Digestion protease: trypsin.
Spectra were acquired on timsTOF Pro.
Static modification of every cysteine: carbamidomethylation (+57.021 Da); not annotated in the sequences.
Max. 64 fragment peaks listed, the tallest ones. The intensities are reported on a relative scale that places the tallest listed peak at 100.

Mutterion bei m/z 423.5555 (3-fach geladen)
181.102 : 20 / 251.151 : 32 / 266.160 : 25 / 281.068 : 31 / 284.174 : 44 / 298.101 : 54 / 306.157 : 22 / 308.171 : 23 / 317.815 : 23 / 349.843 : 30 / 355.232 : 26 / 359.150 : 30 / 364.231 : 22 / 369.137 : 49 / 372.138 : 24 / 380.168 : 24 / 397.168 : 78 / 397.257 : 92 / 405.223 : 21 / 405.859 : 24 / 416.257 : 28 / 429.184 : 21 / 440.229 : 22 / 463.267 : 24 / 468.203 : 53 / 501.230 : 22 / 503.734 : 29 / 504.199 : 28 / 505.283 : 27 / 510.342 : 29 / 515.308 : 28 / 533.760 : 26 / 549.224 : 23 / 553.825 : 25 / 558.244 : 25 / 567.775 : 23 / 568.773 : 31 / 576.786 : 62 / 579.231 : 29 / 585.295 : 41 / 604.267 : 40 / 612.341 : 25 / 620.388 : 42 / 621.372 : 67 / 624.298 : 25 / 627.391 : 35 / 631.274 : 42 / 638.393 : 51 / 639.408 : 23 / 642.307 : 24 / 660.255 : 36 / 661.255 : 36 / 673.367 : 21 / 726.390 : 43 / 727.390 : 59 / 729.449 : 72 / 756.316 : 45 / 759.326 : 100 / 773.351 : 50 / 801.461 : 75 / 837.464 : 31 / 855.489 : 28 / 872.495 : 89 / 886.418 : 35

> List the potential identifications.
{"VCHAYQILHK": 0.99}

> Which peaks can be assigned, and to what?
y2-H2O 266.160; y2 284.174; internal QIL 355.232; internal CHA 369.137; b6++ 380.168; b3 397.168; y3 397.257; b4 468.203; y8++ 505.283; y4 510.342; y9-NH3++ 576.786; y9++ 585.295; y5-NH3 621.372; b5 631.274; y5 638.393; b6 759.326; y6 801.461; y7-NH3 855.489; y7 872.495

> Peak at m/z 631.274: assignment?
The ion b5 accounts for m/z 631.274: the first 5 residues (VCHAY), charge 1+.